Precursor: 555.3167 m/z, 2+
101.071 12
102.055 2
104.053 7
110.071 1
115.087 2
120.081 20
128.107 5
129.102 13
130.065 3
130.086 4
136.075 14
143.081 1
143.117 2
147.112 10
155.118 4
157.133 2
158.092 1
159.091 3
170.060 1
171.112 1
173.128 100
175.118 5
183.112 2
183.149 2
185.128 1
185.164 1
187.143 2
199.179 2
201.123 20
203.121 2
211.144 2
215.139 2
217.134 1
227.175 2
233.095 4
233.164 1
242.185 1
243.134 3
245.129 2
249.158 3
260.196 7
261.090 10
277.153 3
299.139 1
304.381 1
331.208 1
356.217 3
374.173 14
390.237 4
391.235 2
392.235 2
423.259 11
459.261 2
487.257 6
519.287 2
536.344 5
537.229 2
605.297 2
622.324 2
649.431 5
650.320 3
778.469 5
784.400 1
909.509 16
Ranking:
  TVMELLYLK	0.99
Elemental formula: C52H88N10O14S | Calculated monoisotopic mass: 1108.6202 Da | Precursor error: -1.2 ppm | Backbone bonds with an ion: 7 of 8 | Protein: Uncharacterized protein (PCOR1329_LOCUS72303, A0ABN9X0G4) | Location: 12-20 | Observed mass: 1108.619 Da | Stretches of unproven order: T1-V2
Explained peaks:
102.055,immonium E
104.053,immonium M
129.102,y1-18
130.086,y1-17
136.075,immonium Y
147.112,y1
173.128,a2
183.112,b2-18
199.179,int(LL-28)
201.123,b2
215.139,int(EL-28)
227.175,int(LL)
233.095,int(ME-28)
242.185,y2-18
243.134,int(EL)
249.158,int(LY-28)
260.196,y2
261.090,int(ME)
277.153,int(LY)
356.217,int(ELL)
374.173,int(MEL)
390.237,int(LLY)
423.259,y3
487.257,int(MELL)
536.344,y4
649.431,y5
778.469,y6
909.509,y7

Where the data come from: Biological source: Prorocentrum donghaiense. Metaproteomic comparison of field-collected cells of the bloom-forming marine dinoflagellate Prorocentrum donghaiense at non-bloom, mid-bloom and late-bloom stages, asking how high biomass growth is sustained under low CO2 and inorganic nutrients. The deposited runs appear to be high-pH fractions of peptide samples. Experimental condition: material: cells (field phytoplankton); setting: coastal sea, dinoflagellate bloom area; extract: tryptic peptides, high-pH reversed-phase fraction. Digestion protease: trypsin. Data were collected with HCD fragmentation on Q Exactive HF.